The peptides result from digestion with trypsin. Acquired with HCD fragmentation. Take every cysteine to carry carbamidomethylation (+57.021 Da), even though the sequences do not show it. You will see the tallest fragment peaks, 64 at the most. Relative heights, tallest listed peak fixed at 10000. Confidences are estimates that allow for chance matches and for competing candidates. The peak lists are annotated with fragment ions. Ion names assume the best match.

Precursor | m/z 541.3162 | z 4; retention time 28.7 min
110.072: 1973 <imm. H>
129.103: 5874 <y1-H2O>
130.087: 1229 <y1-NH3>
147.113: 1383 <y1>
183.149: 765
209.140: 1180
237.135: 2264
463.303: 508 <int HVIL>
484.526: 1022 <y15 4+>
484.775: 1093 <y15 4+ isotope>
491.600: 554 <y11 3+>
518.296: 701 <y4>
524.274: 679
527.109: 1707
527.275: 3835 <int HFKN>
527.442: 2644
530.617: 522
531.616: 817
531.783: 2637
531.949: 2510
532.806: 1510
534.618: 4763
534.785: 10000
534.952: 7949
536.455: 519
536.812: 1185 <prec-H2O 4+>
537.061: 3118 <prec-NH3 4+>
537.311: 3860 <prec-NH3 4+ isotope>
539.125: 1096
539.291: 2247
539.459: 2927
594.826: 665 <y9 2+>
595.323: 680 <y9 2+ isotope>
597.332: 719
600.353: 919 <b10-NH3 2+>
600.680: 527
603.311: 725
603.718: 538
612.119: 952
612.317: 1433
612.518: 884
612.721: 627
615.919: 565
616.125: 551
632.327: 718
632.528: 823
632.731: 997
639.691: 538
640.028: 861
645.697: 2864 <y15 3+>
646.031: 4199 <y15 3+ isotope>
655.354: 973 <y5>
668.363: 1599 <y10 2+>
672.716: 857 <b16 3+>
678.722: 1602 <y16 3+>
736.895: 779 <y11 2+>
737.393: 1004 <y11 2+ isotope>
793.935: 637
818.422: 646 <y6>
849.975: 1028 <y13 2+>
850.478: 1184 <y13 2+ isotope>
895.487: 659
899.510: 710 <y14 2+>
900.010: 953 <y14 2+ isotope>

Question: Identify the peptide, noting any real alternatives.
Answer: KVHVILHFKNKYHENKK (prob. 0.99)